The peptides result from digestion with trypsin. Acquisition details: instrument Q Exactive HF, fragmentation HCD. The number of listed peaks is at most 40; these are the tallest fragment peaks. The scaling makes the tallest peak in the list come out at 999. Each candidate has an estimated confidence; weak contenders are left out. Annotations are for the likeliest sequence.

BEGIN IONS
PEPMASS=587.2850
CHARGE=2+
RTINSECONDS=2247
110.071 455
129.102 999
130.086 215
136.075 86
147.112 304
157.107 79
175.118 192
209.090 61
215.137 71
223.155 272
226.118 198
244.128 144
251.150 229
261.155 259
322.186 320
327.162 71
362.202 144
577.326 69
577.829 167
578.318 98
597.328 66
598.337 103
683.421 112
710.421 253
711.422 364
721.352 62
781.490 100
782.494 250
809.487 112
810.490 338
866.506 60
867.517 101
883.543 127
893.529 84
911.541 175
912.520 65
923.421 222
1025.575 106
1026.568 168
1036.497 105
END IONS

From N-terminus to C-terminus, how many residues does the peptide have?
It contains 10 residues.

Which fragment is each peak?
110.071 imm H, 322.186 y2, 223.155 a2, 251.150 b2, 923.421 y8, 175.118 y1, 1036.497 y9, 157.107 y1-H2O, 721.352 y6

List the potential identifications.
HLSDNAVDFR (prob. 0.99)

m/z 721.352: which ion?
Ion y6 is the peak at m/z 721.352: the last 6 residues (NAVDFR), charge 1+.

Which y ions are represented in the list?
y1, y2, y6, y8 and y9.